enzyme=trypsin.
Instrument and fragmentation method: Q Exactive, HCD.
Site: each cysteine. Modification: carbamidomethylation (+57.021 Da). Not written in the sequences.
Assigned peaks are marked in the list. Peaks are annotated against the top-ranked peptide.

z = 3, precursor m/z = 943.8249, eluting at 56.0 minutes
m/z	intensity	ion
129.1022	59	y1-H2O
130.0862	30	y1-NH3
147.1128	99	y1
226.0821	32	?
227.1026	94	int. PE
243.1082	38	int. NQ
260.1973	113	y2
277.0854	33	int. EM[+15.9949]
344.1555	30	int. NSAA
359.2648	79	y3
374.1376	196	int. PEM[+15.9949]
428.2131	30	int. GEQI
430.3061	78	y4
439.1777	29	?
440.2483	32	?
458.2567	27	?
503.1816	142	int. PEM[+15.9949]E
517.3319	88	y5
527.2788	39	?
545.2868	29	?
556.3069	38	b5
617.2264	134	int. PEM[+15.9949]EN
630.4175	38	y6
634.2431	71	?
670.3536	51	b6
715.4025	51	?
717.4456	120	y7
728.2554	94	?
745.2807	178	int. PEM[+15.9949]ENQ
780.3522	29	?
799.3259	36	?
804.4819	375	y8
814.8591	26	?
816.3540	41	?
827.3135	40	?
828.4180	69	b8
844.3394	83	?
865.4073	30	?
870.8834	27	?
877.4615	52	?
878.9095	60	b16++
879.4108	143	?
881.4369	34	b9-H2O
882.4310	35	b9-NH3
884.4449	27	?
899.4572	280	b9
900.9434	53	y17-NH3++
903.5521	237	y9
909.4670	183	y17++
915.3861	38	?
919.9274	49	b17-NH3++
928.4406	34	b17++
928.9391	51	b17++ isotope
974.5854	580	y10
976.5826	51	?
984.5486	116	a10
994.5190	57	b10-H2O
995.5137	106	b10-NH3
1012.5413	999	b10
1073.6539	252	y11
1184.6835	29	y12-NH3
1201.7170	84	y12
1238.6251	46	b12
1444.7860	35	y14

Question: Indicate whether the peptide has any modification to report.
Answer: Yes, the peptide bears oxidation on M13.

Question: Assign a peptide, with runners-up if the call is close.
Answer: KGEQINSAALPEM[+15.9949]ENQVAVSSLSAVIK
Chance of being right: 99%

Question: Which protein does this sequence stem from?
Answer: DNA mismatch repair protein Msh2 (Msh2, P43247), residues 249 to 275.

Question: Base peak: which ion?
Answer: The peak at m/z 1012.5413 is b10: the first 10 residues (KGEQINSAAL), charge 1+.